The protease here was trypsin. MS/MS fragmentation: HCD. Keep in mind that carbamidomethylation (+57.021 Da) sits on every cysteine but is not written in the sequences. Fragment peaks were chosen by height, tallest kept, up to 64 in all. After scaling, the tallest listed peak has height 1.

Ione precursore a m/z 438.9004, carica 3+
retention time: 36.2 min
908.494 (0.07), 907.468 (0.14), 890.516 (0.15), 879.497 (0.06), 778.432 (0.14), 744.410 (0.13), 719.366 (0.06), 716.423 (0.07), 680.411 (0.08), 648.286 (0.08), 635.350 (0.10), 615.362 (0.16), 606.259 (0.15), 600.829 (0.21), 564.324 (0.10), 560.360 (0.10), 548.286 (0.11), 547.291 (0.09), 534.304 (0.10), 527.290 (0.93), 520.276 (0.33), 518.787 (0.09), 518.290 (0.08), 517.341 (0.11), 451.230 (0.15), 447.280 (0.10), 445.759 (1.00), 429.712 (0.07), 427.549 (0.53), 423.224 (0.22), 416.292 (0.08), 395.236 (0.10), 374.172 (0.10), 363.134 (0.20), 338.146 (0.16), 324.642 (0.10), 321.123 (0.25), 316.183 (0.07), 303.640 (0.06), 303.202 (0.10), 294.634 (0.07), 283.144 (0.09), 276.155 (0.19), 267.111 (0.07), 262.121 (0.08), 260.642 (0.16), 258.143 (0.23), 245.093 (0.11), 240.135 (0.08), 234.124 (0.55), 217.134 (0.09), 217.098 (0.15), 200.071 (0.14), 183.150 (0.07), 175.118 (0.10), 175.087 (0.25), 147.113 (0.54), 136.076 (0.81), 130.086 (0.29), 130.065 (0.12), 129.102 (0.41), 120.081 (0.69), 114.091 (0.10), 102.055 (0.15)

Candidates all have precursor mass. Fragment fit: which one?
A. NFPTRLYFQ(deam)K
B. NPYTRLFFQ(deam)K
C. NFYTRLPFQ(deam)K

C, i.e. NFYTRLPFQ(deam)K.

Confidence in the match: 99%
Peak identities:
147.113,y1
276.155,y2
423.224,y3
520.276,y4
260.642,y4^2+
395.236,y6^2+
890.516,y7
445.759,y7^2+
527.290,y8^2+
600.829,y9^2+
262.121,b2
129.102,y1-H2O
130.086,y1-NH3
258.143,y2-H2O
518.290,y8-H2O^2+
245.093,b2-NH3
234.124,a2
374.172,int PFQ(deam)
534.304,int YTRL
120.081,F immonium
136.076,Y immonium